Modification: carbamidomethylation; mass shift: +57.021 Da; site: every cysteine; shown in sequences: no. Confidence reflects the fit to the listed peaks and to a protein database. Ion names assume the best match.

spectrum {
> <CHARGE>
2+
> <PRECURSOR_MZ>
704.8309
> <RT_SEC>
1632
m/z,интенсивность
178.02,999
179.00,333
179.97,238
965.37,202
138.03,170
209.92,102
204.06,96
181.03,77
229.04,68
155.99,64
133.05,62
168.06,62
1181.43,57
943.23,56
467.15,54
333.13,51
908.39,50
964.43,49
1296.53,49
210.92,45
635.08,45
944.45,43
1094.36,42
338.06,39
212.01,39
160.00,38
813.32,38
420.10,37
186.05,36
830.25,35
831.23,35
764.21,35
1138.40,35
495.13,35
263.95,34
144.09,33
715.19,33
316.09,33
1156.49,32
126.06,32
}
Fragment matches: y3 333.13, y4 420.10, y10 964.43
Peptide: LDSEGGSETLSSAR
Reliability: 90%
Elemental formula: C55H93N17O26
Error: -0.4 ppm
Intensity explained: 4%
Bond coverage: 3 of 13
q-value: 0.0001
Stretches of unproven order: L1-E4, G5-L10, S12-R14

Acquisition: The proteins were cleaved with trypsin. The technique used to fragment the peptides was HCD. Fragments were measured at unit resolution, so match them within 0.5 m/z.